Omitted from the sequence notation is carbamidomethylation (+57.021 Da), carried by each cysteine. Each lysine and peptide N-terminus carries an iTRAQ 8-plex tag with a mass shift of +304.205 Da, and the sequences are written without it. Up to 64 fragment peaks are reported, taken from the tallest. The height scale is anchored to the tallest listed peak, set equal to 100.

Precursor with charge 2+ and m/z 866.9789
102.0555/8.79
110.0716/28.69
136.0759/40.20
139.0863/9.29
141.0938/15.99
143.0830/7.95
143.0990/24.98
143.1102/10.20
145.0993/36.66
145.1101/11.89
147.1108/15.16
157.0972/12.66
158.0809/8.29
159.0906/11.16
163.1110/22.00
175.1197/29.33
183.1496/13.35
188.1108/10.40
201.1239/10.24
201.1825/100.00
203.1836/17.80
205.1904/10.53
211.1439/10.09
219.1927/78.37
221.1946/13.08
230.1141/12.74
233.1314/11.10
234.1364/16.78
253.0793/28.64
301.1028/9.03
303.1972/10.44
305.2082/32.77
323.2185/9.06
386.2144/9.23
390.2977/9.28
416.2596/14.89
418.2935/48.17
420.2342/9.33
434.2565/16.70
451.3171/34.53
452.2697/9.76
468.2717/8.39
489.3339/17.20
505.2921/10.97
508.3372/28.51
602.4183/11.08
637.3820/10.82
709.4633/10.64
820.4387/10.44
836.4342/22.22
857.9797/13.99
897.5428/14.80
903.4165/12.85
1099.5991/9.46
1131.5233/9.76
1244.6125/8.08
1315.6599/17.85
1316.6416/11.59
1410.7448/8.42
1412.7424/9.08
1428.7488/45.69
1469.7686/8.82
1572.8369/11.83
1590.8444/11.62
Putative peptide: LALLDENEDQLR (prob. 0.99)
PTMs: only the fixed ones
Chemical formula: C67[13C]7H125N20[15N]O26
Precursor error: +7.1 ppm
Explained intensity: 17%
Backbone bonds with an ion: 6 of 11
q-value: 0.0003
Observed mass: 1731.943 Da
Specificity: one end was not made by the enzyme
Ions assigned:
102.0555/8.79 "imm E"
110.0716/28.69 "n/a"
136.0759/40.20 "n/a"
139.0863/9.29 "n/a"
141.0938/15.99 "n/a"
143.0830/7.95 "n/a"
143.0990/24.98 "n/a"
143.1102/10.20 "n/a"
145.0993/36.66 "n/a"
145.1101/11.89 "n/a"
147.1108/15.16 "n/a"
157.0972/12.66 "n/a"
158.0809/8.29 "n/a"
159.0906/11.16 "n/a"
163.1110/22.00 "n/a"
175.1197/29.33 "y(1)"
183.1496/13.35 "n/a"
188.1108/10.40 "n/a"
201.1239/10.24 "n/a"
201.1825/100.00 "n/a"
203.1836/17.80 "n/a"
205.1904/10.53 "n/a"
211.1439/10.09 "n/a"
219.1927/78.37 "n/a"
221.1946/13.08 "n/a"
230.1141/12.74 "n/a"
233.1314/11.10 "n/a"
234.1364/16.78 "n/a"
253.0793/28.64 "n/a"
301.1028/9.03 "n/a"
303.1972/10.44 "n/a"
305.2082/32.77 "n/a"
323.2185/9.06 "n/a"
386.2144/9.23 "n/a"
390.2977/9.28 "a(1)"
416.2596/14.89 "y(3)"
418.2935/48.17 "b(1)"
420.2342/9.33 "n/a"
434.2565/16.70 "n/a"
451.3171/34.53 "n/a"
452.2697/9.76 "n/a"
468.2717/8.39 "n/a"
489.3339/17.20 "b(2)"
505.2921/10.97 "n/a"
508.3372/28.51 "n/a"
602.4183/11.08 "b(3)"
637.3820/10.82 "n/a"
709.4633/10.64 "n/a"
820.4387/10.44 "n/a"
836.4342/22.22 "n/a"
857.9797/13.99 "parent-H2O++"
897.5428/14.80 "n/a"
903.4165/12.85 "y(7)"
1099.5991/9.46 "n/a"
1131.5233/9.76 "y(9)"
1244.6125/8.08 "y(10)"
1315.6599/17.85 "y(11)"
1316.6416/11.59 "n/a"
1410.7448/8.42 "n/a"
1412.7424/9.08 "n/a"
1428.7488/45.69 "n/a"
1469.7686/8.82 "n/a"
1572.8369/11.83 "n/a"
1590.8444/11.62 "n/a"

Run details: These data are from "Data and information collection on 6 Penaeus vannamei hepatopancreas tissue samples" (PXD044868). The origin of the sample is Penaeus vannamei. Hepatopancreas protein extraction, iTRAQ labelling of pooled subgroups (3 per group), LC-MS/MS on a Q Exactive HF. Experimental condition: material: hepatopancreas; treatment: white spot syndrome virus infection; time: 12 h post infection. Proteins were proteolysed with trypsin. Source instrument: Q Exactive HF.